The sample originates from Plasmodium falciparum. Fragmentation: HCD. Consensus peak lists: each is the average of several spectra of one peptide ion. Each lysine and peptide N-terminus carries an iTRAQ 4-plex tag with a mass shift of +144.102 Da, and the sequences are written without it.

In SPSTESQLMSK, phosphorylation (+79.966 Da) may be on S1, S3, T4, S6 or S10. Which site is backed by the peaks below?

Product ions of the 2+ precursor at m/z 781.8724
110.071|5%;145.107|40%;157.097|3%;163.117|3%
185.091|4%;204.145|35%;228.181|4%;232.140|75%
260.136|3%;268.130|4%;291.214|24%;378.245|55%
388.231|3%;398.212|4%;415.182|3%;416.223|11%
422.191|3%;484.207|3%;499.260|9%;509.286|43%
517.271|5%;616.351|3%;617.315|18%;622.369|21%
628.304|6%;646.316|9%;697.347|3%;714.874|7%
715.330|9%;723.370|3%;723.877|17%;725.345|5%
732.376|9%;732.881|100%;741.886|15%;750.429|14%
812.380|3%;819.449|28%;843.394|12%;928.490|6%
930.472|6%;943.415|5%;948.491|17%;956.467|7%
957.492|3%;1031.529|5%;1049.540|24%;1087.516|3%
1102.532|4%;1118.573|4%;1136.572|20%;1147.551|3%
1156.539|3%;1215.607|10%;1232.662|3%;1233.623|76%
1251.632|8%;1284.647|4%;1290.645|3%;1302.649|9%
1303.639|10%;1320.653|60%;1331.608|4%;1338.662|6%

Fits S6, not T4: b_4+ at 517.271 and b_5+ at 646.316. S6 fits b_3+ at 416.223, b_4+ at 517.271 and b_5+ at 646.316; the alternative, S3, fails to. Ion(s) y_2+ at 378.245, y_3+ at 509.286 and y_4+ at 622.369: match for S6, no match for S10. The site of modification is S6; the peptide is SPSTES[+79.9663]QLMSK.

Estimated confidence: 99%
Ions assigned:
291.21 y_1+
378.25 y_2+
509.29 y_3+
622.37 y_4+
750.43 y_5+
1331.61 y_10+
232.14 b_1+
416.22 b_3+
517.27 b_4+
646.32 b_5+
819.45 y_6-H3PO4+
948.49 y_7-H3PO4+
1049.54 y_8-H3PO4+
1136.57 y_9-H3PO4+
1233.62 y_10-H3PO4+
617.32 y_10-H3PO4++
398.21 b_3-H2O+
499.26 b_4-H2O+
628.30 b_5-H2O+
715.33 b_6-H3PO4+
843.39 b_7-H3PO4+
956.47 b_8-H3PO4+
1087.52 b_9-H3PO4+
204.15 a_1+
388.23 a_3+
732.88 precursor-H3PO4++
157.10 int PS-CO
185.09 int PS
415.18 int PSTE
145.11 intact tag